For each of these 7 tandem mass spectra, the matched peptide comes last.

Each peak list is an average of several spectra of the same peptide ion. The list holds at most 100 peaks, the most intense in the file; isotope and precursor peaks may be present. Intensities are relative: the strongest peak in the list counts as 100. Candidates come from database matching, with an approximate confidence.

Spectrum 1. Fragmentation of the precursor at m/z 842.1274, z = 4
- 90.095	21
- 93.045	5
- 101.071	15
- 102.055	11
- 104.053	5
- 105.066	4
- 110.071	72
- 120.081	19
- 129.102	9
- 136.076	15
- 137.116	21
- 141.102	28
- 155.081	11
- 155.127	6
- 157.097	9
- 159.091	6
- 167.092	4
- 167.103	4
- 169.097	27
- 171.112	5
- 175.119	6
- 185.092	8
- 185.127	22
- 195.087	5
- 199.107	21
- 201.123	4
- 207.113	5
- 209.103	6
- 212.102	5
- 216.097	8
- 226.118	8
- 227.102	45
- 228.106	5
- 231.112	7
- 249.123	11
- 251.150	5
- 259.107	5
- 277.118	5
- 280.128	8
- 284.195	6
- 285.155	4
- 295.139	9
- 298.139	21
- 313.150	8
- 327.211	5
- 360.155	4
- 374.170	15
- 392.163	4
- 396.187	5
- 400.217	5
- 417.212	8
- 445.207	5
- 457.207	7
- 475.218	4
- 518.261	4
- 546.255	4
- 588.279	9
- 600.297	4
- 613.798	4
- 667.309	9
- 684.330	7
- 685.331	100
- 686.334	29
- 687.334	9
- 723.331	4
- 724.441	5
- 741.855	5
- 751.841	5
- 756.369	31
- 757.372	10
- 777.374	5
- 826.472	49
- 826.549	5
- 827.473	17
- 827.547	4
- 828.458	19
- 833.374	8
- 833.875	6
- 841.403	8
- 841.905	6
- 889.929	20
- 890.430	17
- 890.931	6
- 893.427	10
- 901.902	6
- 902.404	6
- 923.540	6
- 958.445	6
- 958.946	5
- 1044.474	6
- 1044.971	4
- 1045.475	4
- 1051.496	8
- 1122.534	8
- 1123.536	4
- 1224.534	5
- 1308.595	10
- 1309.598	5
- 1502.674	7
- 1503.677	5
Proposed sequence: [Propionamide]-PEFTPSQTEEGDLHYGHGEAGTHAPGMSQR[Propionamide] (prob. 0.90)
Intensity explained: 36%
Bonds covered: 7 of 29
Protein match: Hydrogenase maturation factor HypB (hypB, P0AAN3)
Position in protein: 46-75
Ions assigned: imm Q = 101.071; imm E = 102.055; imm M = 104.053; imm H = 110.071; imm F = 120.081; imm Y = 136.076; a1 = 141.102; b1 = 169.097; internal APG = 226.118; b2-18 = 280.128; internal PSQ-18 = 295.139; b2 = 298.139; internal PSQ = 313.150; a3 = 417.212; b3 = 445.207; y13^3 = 457.207; internal EFTP = 475.218; a4 = 518.261; b4 = 546.255; y13^2 = 685.331; b15^2 = 901.902; b15^2+i = 902.404; b13 = 1502.674; b13+i = 1503.677

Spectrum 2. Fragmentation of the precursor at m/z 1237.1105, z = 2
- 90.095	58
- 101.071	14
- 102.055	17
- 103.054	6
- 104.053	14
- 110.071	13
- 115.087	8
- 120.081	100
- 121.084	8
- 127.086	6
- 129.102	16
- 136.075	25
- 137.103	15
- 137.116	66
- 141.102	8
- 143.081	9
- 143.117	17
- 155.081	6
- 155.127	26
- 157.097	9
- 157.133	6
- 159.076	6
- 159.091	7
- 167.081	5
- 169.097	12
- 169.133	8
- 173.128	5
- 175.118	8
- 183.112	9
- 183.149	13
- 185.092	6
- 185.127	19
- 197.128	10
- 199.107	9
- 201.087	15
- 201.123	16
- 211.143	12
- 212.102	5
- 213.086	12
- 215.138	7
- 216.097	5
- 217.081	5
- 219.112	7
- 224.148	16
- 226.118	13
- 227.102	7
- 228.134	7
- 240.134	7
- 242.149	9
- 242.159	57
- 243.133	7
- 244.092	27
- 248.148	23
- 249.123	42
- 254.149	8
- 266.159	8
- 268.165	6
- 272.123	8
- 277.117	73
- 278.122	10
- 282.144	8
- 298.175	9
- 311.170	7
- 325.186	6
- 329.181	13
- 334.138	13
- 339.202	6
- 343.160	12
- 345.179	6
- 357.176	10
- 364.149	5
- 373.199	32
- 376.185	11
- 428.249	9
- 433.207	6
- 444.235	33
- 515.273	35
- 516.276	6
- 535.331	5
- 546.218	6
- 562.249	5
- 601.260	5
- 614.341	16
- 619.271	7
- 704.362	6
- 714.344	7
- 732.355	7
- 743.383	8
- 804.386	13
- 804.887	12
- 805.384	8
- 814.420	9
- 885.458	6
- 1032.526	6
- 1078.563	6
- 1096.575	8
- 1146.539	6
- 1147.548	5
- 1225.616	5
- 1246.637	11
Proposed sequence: FEVGEGIEK[Label:13C(6)15N(2)]VETDFAAEVAAMSK[Label:13C(6)15N(2)] (prob. 0.99)
Intensity explained: 62%
Bonds covered: 18 of 22
Protein match: Elongation factor Ts (tsf, P0A6P1)
Position in protein: 259-281
Ions assigned: imm E = 102.055; imm M = 104.053; internal AA-28 = 115.087; imm F = 120.081; imm F+i = 121.084; internal VG-28 = 129.102; y1-18 = 137.116; internal AA = 143.081; y1 = 155.127; internal VG = 157.097; internal AE = 201.087; internal IE-28 = 215.138; internal TD = 217.081; internal FA = 219.112; y2-18 = 224.148; internal VAA = 242.149; y2 = 242.159; internal IE = 243.133; internal GEG = 244.092; internal EK[Label:13C(6)15N(2)]-18 = 248.148; a2 = 249.123; internal EK[Label:13C(6)15N(2)] = 266.159; internal AAE = 272.123; b2 = 277.117; b2+i = 278.122; internal DFA = 334.138; internal VGEG = 343.160; internal GEGI = 357.176; internal TDF = 364.149; y3 = 373.199; b3 = 376.185; b4 = 433.207; y4 = 444.235; y5 = 515.273; y5+i = 516.276; b5 = 562.249; b6-18 = 601.260; y6 = 614.341; b6 = 619.271; a7 = 704.362; b7-18 = 714.344; b7 = 732.355; y7 = 743.383; y8 = 814.420; y9 = 885.458; y10 = 1032.526; b10-18 = 1078.563; b10 = 1096.575; b11 = 1225.616

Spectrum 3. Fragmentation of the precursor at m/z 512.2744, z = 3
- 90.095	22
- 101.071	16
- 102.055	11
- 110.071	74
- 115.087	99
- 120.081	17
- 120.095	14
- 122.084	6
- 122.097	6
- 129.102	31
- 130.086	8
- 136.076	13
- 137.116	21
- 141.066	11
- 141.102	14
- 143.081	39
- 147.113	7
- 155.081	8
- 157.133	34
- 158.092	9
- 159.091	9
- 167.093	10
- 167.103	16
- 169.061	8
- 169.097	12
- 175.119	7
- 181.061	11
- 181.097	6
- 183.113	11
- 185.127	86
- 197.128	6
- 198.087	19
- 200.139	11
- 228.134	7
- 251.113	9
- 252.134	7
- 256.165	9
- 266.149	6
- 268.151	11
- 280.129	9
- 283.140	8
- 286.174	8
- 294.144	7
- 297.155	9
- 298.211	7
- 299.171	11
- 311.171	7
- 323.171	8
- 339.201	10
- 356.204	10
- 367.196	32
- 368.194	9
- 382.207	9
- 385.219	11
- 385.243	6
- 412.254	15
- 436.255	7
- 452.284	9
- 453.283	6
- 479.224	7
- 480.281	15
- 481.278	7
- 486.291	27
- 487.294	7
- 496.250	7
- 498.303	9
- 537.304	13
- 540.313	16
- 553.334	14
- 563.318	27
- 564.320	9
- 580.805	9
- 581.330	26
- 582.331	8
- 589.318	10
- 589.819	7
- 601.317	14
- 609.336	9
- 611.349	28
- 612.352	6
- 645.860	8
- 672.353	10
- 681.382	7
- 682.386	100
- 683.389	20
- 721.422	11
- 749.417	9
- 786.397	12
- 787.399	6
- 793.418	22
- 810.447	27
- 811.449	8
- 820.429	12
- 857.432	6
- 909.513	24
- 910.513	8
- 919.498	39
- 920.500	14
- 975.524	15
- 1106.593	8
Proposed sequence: R[Label:13C(6)15N(4)]AEITPANADTVTR[Label:13C(6)15N(4)] (prob. 0.99)
Intensity explained: 25%
Bonds covered: 11 of 13
Protein match: 2,3,4,5-tetrahydropyridine-2,6-dicarboxylate N-succinyltransferase (dapD, P0A9D8)
Position in protein: 15-28
Ions assigned: imm E = 102.055; y1 = 185.127; y2 = 286.174; a3 = 339.201; b3 = 367.196; b3+i = 368.194; y3 = 385.243; a4 = 452.284; a4+i = 453.283; b4 = 480.281; b4+i = 481.278; y4 = 486.291; y4+i = 487.294; a5 = 553.334; b5-18 = 563.318; b5-18+i = 564.320; b5 = 581.330; b5+i = 582.331; y5 = 601.317; y6 = 672.353; a7 = 721.422; b7 = 749.417; y7 = 786.397; y7+i = 787.399; y8 = 857.432

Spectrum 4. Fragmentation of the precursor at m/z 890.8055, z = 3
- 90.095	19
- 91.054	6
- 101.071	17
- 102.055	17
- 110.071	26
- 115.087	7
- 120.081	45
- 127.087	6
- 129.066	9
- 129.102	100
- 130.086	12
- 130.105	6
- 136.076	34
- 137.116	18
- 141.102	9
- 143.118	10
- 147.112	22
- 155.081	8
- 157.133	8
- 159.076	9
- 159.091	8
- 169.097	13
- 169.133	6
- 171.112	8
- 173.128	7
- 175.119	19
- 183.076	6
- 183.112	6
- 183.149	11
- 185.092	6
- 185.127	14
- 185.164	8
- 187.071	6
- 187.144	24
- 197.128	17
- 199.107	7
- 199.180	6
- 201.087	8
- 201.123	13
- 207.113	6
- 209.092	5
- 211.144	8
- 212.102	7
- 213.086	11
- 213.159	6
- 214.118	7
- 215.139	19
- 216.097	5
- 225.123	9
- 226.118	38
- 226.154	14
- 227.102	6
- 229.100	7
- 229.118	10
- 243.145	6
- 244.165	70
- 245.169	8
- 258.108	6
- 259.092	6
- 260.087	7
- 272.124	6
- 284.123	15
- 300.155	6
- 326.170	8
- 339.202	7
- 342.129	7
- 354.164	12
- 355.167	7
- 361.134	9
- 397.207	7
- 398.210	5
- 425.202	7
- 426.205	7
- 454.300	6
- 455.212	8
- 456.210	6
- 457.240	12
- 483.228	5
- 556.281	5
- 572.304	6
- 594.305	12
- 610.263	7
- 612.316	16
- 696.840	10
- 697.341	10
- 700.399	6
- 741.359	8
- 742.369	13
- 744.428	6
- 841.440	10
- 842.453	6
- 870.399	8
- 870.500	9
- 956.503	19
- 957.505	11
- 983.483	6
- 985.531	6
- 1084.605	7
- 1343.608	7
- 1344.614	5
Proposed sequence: C[Carbamidomethyl]INKLEEITSGDLIVDGLKVNDPK (prob. 0.90)
Intensity explained: 28%
Bonds covered: 7 of 23
Protein match: Glutamine transport ATP-binding protein GlnQ (glnQ, P10346)
Position in protein: 46-69
Ions assigned: imm E = 102.055; y1-18 = 129.102; y1-17 = 130.086; y1-18+i = 130.105; y1 = 147.112; y2-18 = 226.154; y2 = 244.165; y2+i = 245.169; y5 = 572.304; b5-17 = 612.316; y6 = 700.399; b6-17 = 741.359; b7-17 = 870.399; y8 = 870.500; b8-17 = 983.483; y9 = 985.531; y10 = 1084.605; b12-17 = 1343.608; b12-17+i = 1344.614

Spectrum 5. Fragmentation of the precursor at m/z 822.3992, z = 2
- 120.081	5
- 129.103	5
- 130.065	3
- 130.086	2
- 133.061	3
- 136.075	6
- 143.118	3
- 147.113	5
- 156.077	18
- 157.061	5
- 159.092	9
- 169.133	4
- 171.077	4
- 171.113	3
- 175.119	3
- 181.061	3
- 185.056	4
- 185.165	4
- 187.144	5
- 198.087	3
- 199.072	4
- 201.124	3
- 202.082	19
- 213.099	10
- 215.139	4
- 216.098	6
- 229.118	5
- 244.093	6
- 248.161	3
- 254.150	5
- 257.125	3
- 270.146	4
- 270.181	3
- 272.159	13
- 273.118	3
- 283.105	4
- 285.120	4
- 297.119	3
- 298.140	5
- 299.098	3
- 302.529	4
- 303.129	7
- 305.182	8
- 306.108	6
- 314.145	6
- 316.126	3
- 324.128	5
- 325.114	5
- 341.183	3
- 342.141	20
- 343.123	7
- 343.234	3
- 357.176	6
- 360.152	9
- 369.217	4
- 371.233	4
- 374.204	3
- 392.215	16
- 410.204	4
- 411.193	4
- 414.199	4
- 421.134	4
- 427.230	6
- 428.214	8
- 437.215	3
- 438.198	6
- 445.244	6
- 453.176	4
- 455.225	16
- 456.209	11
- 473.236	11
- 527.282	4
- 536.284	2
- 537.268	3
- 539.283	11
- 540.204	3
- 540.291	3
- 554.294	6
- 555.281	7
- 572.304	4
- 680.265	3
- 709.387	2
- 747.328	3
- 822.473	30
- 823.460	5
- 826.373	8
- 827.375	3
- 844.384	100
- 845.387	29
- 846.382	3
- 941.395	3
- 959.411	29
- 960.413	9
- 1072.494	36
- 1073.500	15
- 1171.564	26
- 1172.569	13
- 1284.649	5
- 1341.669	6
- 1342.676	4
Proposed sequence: SNTGLVIDPY[Nitro]FSGTK (prob. 0.99)
Intensity explained: 71%
Bonds covered: 13 of 14
Protein match: Glycerol kinase (glpK, P0A6F3)
Position in protein: 127-141
Ions assigned: imm F = 120.081; y1-18 = 129.103; y1-17 = 130.086; imm Y = 136.075; internal GL-28 = 143.118; y1 = 147.113; internal GL = 171.113; b2-17 = 185.056; internal NT-18 = 198.087; internal ID-28 = 201.124; b2 = 202.082; internal NT = 216.098; internal ID = 229.118; y2 = 248.161; internal TGL-18 = 254.150; internal GLV = 270.181; internal TGL = 272.159; internal NTG = 273.118; b3-18 = 285.120; b3 = 303.129; y3 = 305.182; internal PY[Nitro] = 306.108; b4-18 = 342.141; b4-17 = 343.123; b4 = 360.152; internal TGLV = 371.233; y4-18 = 374.204; y4 = 392.215; internal DPY[Nitro] = 421.134; a5 = 445.244; internal PY[Nitro]F = 453.176; b5-18 = 455.225; b5-17 = 456.209; b5 = 473.236; y5 = 539.283; internal PY[Nitro]FS = 540.204; y5+i = 540.291; b6-18 = 554.294; b6-17 = 555.281; b6 = 572.304; y6 = 747.328; y7-18 = 826.373; y7-18+i = 827.375; y7 = 844.384; y7+i = 845.387; y7+2i = 846.382; y8-18 = 941.395; y8 = 959.411; y8+i = 960.413; y9 = 1072.494; y9+i = 1073.500; y10 = 1171.564; y10+i = 1172.569; y11 = 1284.649; y12 = 1341.669; y12+i = 1342.676

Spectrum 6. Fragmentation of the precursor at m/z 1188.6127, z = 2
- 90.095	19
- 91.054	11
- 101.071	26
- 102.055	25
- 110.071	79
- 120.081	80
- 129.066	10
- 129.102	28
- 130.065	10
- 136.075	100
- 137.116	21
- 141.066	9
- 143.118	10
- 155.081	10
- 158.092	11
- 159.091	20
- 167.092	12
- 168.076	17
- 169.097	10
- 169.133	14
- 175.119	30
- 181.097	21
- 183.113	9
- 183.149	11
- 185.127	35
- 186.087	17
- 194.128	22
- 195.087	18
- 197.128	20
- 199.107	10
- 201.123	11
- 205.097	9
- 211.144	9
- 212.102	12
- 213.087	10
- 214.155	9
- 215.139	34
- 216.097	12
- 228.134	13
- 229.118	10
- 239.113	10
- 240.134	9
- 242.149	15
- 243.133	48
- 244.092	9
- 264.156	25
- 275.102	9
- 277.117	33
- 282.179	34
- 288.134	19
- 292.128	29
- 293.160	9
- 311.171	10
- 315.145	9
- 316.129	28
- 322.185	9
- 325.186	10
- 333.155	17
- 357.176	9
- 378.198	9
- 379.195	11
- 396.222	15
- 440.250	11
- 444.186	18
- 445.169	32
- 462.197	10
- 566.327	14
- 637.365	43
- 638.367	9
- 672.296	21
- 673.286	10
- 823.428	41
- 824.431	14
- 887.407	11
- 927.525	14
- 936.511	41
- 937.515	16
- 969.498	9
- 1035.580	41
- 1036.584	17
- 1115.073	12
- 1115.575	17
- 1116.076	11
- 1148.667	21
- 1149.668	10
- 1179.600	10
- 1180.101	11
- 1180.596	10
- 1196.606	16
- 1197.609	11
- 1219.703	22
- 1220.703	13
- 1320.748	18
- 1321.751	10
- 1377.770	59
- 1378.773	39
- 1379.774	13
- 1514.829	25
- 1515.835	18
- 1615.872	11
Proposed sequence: QGFELDATHGTAIVLGEAGINPR[Label:13C(6)15N(4)] (prob. 0.99)
Intensity explained: 65%
Bonds covered: 17 of 22
Protein match: Carbamoyl phosphate synthase large chain (carB, P00968)
Position in protein: 967-989
Ions assigned: a1 = 101.071; imm E = 102.055; imm H = 110.071; imm F = 120.081; internal AG = 129.066; a2 = 158.092; internal HG-28 = 167.092; b2-18 = 168.076; y1 = 185.127; b2 = 186.087; internal HG = 195.087; internal LD-28 = 201.123; internal GF = 205.097; internal NP = 212.102; internal EL-28 = 215.139; internal IN = 228.134; internal LD = 229.118; internal TH = 239.113; internal AGI = 242.149; internal EL = 243.133; internal FE = 277.117; y2 = 282.179; b3-18 = 315.145; b3-17 = 316.129; internal INP = 325.186; b3 = 333.155; y3-17 = 379.195; y3 = 396.222; b4-18 = 444.186; b4-17 = 445.169; b4 = 462.197; y5 = 566.327; y6 = 637.365; y6+i = 638.367; b6-18 = 672.296; b6-17 = 673.286; y8 = 823.428; y8+i = 824.431; y9 = 936.511; y9+i = 937.515; y10 = 1035.580; y10+i = 1036.584; y11 = 1148.667; y11+i = 1149.668; parent-18^2 = 1179.600; parent-18^2+i = 1180.101; parent-18^2+2i = 1180.596; y12 = 1219.703; y12+i = 1220.703; y13 = 1320.748; y13+i = 1321.751; y14 = 1377.770; y14+i = 1378.773; y14+2i = 1379.774; y15 = 1514.829; y15+i = 1515.835; y16 = 1615.872

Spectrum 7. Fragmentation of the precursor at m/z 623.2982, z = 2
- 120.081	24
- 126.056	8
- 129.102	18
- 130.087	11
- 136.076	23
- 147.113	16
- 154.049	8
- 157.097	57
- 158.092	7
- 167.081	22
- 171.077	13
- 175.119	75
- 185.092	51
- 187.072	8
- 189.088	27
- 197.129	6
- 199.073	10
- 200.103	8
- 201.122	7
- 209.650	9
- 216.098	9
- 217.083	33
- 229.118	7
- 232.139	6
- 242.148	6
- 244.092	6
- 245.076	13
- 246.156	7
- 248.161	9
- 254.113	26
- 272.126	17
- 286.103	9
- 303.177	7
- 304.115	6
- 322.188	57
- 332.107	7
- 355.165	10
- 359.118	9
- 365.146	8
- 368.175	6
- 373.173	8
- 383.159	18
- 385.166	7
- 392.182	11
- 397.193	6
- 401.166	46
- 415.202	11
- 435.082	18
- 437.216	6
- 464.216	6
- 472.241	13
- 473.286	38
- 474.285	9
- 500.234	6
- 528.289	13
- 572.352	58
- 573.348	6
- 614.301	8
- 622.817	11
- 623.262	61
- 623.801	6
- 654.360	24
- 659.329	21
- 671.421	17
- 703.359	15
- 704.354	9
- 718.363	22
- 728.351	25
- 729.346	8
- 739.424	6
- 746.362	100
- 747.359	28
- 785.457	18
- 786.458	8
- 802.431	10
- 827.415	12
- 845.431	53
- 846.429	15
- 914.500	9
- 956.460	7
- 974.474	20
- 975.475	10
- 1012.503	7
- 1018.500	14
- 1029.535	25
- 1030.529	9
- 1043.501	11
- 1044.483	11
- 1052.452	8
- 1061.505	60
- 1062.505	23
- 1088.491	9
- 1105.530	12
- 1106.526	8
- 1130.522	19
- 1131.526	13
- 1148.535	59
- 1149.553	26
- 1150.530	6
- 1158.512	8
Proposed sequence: PSSEVSMI[Dioxidation]HAR (prob. 0.99)
Intensity explained: 55%
Bonds covered: 9 of 10
Protein match: Osmotically-inducible putative lipoprotein OsmE (osmE, P0ADB1)
Position in protein: 55-65
Ions assigned: a2 = 157.097; y1-17 = 158.092; b2-18 = 167.081; y1 = 175.119; b2 = 185.092; internal SE-28 = 189.088; internal SE-18 = 199.073; internal EV-28 = 201.122; internal SE = 217.083; internal EV = 229.118; y2 = 246.156; b3-18 = 254.113; b3 = 272.126; internal SSE-18 = 286.103; internal SSE = 304.115; a4 = 373.173; b4-18 = 383.159; b4 = 401.166; a5 = 472.241; b5 = 500.234; y4 = 528.289; y5 = 659.329; y6-18 = 728.351; y6-18+i = 729.346; y6 = 746.362; y6+i = 747.359; y7-18 = 827.415; y7 = 845.431; y7+i = 846.429; y8-18 = 956.460; y8 = 974.474; y8+i = 975.475; y9-18 = 1043.501; y9-17 = 1044.483; y9 = 1061.505; y9+i = 1062.505; y10-18 = 1130.522; y10-18+i = 1131.526; y10 = 1148.535; y10+i = 1149.553

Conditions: Sample species: Escherichia coli. Fragmentation: HCD.